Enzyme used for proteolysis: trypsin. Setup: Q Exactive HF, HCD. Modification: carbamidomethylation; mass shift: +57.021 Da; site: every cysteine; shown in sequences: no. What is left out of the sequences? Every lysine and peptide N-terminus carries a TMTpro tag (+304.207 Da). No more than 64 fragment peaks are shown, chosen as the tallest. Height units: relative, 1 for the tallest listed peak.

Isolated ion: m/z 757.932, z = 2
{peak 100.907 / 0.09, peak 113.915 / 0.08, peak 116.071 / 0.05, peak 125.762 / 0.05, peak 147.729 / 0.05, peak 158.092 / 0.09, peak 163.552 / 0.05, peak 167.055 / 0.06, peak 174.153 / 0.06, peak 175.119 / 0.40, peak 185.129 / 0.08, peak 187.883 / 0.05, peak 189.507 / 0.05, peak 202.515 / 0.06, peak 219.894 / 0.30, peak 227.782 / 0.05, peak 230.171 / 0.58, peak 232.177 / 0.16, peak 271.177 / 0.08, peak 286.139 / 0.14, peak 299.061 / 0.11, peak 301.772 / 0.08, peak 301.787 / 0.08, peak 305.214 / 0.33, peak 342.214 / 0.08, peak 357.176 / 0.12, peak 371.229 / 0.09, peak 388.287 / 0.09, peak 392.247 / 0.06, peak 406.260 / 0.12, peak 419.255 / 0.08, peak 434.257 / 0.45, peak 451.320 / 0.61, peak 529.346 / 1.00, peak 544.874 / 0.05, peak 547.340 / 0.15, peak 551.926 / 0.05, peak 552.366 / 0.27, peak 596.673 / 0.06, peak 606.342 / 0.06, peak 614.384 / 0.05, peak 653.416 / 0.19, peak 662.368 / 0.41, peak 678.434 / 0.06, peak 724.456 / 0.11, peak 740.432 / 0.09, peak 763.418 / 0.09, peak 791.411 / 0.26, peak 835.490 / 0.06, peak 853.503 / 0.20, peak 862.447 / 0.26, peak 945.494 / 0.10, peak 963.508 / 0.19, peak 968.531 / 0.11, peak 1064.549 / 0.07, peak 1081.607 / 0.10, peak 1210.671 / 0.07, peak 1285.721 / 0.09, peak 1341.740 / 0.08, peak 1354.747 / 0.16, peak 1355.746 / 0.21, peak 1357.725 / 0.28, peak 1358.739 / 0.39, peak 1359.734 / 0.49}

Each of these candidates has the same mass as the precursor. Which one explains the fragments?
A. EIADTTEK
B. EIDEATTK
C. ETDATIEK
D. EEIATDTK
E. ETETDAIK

Choice B (EIDEATTK).

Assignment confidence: 99%
Identified fragments:
- 305.214: whole tag
- 406.260: a1+
- 434.257: b1+
- 451.320: y1+
- 547.340: b2+
- 552.366: y2+
- 653.416: y3+
- 662.368: b3+
- 724.456: y4+
- 763.418: a4+
- 791.411: b4+
- 835.490: y5-H2O+
- 853.503: y5+
- 862.447: b5+
- 945.494: b6-H2O+
- 963.508: b6+
- 968.531: y6+
- 1064.549: b7+
- 1081.607: y7+